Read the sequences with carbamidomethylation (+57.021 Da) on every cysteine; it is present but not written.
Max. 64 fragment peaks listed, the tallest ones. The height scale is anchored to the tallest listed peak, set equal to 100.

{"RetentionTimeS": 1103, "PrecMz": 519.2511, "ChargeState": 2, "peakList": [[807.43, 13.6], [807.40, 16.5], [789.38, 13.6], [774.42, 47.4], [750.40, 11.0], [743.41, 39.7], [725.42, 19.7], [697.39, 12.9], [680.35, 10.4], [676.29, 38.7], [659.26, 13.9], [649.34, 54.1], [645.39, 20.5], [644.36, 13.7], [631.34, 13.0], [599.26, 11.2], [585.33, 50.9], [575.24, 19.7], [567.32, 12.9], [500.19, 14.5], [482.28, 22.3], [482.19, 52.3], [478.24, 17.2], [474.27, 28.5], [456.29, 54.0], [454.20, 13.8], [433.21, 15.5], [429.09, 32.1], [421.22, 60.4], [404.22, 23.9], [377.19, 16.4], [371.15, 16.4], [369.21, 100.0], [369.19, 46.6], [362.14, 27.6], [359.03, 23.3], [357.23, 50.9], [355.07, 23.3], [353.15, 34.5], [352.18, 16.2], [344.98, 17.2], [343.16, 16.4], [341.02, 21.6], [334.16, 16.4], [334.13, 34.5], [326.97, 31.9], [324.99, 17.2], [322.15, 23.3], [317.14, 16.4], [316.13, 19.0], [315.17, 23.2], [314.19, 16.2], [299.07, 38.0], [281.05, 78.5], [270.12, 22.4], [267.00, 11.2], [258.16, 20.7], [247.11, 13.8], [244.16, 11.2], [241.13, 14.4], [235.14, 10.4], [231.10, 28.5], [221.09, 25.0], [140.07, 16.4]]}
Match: ETGTEVVM[Oxidation]R (good)
Bonds covered: 4 of 8
Taxon: Mus musculus
Precursor neutral mass: 1036.488 Da
Residues the ladder does not order: E1-T2, G3-T4, E5-V6, M8-R9
Ions assigned: 231.10 -> b2, 322.15 -> y2, 371.15 -> b4-H2O, 421.22 -> y3, 500.19 -> b5-H2O, 585.33 -> y5-CH4SO, 599.26 -> b6-H2O, 631.34 -> y5-H2O, 649.34 -> y5, 743.41 -> y7-CH4SO, 789.38 -> y7-H2O, 807.40 -> y7

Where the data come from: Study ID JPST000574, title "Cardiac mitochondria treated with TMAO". Biological source: Mus musculus. The enzyme used for digestion was trypsin. The peptides were measured on TripleTOF 5600.